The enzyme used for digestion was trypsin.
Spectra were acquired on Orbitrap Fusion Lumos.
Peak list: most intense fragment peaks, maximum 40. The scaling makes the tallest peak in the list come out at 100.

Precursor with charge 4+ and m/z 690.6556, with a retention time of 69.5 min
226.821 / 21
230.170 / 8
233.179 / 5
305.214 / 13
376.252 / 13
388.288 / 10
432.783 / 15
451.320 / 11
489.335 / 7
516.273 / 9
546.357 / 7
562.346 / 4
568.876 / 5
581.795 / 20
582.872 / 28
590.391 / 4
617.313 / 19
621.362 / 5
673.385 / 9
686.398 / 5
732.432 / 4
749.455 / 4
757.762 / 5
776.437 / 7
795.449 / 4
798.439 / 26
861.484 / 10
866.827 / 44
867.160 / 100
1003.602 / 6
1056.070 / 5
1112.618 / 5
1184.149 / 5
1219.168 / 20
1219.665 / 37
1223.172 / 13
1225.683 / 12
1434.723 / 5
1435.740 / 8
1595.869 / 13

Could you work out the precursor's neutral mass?
Evaluating 4 × (m/z − 1.00728) gives 2758.593 Da.

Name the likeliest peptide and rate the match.
1. [TMTpro]-ALGWK[TMTpro]PQETFESGIRK[TMTpro] 99%

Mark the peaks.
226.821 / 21 [unassigned]
230.170 / 8 [unassigned]
233.179 / 5 [unassigned]
305.214 / 13 [cleaved tag]
376.252 / 13 [b1]
388.288 / 10 [unassigned]
432.783 / 15 [y5++]
451.320 / 11 [y1]
489.335 / 7 [b2]
516.273 / 9 [unassigned]
546.357 / 7 [b3]
562.346 / 4 [unassigned]
568.876 / 5 [unassigned]
581.795 / 20 [unassigned]
582.872 / 28 [b5++]
590.391 / 4 [y2-NH3]
617.313 / 19 [unassigned]
621.362 / 5 [y8++]
673.385 / 9 [unassigned]
686.398 / 5 [precursor-NH3++++]
732.432 / 4 [b4]
749.455 / 4 [unassigned]
757.762 / 5 [y14+++]
776.437 / 7 [unassigned]
795.449 / 4 [y15+++]
798.439 / 26 [y11++]
861.484 / 10 [unassigned]
866.827 / 44 [unassigned]
867.160 / 100 [unassigned]
1003.602 / 6 [unassigned]
1056.070 / 5 [unassigned]
1112.618 / 5 [unassigned]
1184.149 / 5 [unassigned]
1219.168 / 20 [unassigned]
1219.665 / 37 [unassigned]
1223.172 / 13 [unassigned]
1225.683 / 12 [unassigned]
1434.723 / 5 [unassigned]
1435.740 / 8 [unassigned]
1595.869 / 13 [y11]

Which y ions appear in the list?
y1, y5, y8, y11, y14 and y15.

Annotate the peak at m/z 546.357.
The peak at m/z 546.357 comes from b3, that is, the first 3 residues (ALG), charge 1+.

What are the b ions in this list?
b1, b2, b3, b4 and b5.

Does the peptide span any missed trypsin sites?
Missed sites: 1, after R15.